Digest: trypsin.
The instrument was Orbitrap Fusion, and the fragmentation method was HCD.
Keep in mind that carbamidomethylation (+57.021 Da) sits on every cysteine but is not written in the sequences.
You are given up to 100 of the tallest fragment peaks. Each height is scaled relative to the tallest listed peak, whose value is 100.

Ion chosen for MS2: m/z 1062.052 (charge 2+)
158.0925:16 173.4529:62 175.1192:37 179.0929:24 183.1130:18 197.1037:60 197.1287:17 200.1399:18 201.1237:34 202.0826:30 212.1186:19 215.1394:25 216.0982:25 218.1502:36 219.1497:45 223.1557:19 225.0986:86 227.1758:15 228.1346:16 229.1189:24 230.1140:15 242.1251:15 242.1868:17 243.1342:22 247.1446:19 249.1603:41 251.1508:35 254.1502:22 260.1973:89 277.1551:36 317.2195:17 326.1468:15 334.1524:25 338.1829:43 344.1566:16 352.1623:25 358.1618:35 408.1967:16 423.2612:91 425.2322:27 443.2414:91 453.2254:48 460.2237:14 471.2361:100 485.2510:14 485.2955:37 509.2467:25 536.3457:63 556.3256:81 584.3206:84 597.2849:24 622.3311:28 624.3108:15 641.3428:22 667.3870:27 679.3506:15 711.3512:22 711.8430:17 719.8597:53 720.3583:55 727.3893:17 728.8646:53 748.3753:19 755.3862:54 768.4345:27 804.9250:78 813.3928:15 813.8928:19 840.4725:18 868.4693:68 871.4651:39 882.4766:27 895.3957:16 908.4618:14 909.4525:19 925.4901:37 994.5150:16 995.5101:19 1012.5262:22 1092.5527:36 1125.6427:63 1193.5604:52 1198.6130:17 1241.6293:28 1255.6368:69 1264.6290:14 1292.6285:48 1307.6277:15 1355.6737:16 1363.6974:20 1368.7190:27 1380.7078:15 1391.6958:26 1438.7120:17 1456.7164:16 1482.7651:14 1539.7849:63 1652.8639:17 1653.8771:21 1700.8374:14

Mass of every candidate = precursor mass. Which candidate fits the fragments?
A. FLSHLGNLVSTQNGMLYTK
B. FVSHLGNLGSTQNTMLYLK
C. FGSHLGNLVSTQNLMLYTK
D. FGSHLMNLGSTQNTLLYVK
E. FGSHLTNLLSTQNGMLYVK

Final answer: B, FVSHLGNLGSTQNTMLYLK.

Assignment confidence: 0.99
Fragment matches:
| m/z | ion |
|---|---|
| 260.1973 | y(2) |
| 423.2612 | y(3) |
| 536.3457 | y(4) |
| 667.3870 | y(5) |
| 768.4345 | y(6) |
| 882.4766 | y(7) |
| 1198.6130 | y(10) |
| 1255.6368 | y(11) |
| 1368.7190 | y(12) |
| 1482.7651 | y(13) |
| 1539.7849 | y(14) |
| 1652.8639 | y(15) |
| 247.1446 | b(2) |
| 471.2361 | b(4) |
| 584.3206 | b(5) |
| 641.3428 | b(6) |
| 755.3862 | b(7) |
| 868.4693 | b(8) |
| 925.4901 | b(9) |
| 1012.5262 | b(10) |
| 1241.6293 | b(12) |
| 1355.6737 | b(13) |
| 1456.7164 | b(14) |
| 728.8646 | b(14)(2+) |
| 1700.8374 | b(16) |
| 242.1868 | y(2)-18 |
| 453.2254 | b(4)-18 |
| 908.4618 | b(9)-17 |
| 994.5150 | b(10)-18 |
| 1438.7120 | b(14)-18 |
| 719.8597 | b(14)-18(2+) |
| 219.1497 | a(2) |
| 443.2414 | a(4) |
| 556.3256 | a(5) |
| 727.3893 | a(7) |
| 840.4725 | a(8) |
| 197.1037 | SH-28 internal |
| 200.1399 | NL-28 internal |
| 216.0982 | NT internal |
| 223.1557 | HL-28 internal |
| 225.0986 | SH internal |
| 228.1346 | NL internal |
| 230.1140 | TQ internal |
| 249.1603 | LY-28 internal |
| 251.1508 | HL internal |
| 277.1551 | LY internal |
| 326.1468 | TQN-18 internal |
| 338.1829 | SHL internal |
| 344.1566 | TQN internal |
| 408.1967 | MLY internal |
| 460.2237 | NTML internal |
| 509.2467 | TMLY internal |
| 720.3583 | b(14)-18(2+)+i |
| 995.5101 | b(10)-18+i |
| 1653.8771 | y(15)+i |